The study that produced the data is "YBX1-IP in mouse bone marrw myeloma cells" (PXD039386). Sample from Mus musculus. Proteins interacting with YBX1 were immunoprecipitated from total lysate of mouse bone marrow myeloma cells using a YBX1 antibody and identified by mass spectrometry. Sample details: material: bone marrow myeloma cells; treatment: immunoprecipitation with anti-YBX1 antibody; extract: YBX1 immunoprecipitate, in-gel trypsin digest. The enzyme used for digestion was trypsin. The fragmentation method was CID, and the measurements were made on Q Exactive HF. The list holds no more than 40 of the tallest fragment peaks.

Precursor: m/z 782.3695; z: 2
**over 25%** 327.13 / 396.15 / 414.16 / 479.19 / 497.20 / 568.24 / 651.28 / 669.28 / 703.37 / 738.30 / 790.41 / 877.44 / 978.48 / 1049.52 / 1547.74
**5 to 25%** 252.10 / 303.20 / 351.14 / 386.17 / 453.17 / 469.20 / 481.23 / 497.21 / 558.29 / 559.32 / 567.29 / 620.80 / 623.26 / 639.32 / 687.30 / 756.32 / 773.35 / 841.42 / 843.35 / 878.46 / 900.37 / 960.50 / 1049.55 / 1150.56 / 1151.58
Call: (pyro)-EGTGSTATSSGSAGGAVGK (0.75)
Observed mass: 1562.724 Da
Peak assignments: 303.20 -> y3 | 559.32 -> y7 | 703.37 -> y9 | 790.41 -> y10 | 877.44 -> y11 | 978.48 -> y12 | 1049.52 -> y13 | 1150.56 -> y14 | 327.13 -> b4 | 414.16 -> b5 | 687.30 -> b8 | 481.23 -> y12-NH3++ | 252.10 -> b3-H2O | 396.15 -> b5-H2O | 497.20 -> b6-H2O | 568.24 -> b7-H2O | 669.28 -> b8-H2O | 756.32 -> b9-H2O | 843.35 -> b10-H2O | 900.37 -> b11-H2O | 386.17 -> a5 | 773.35 -> parent-H2O++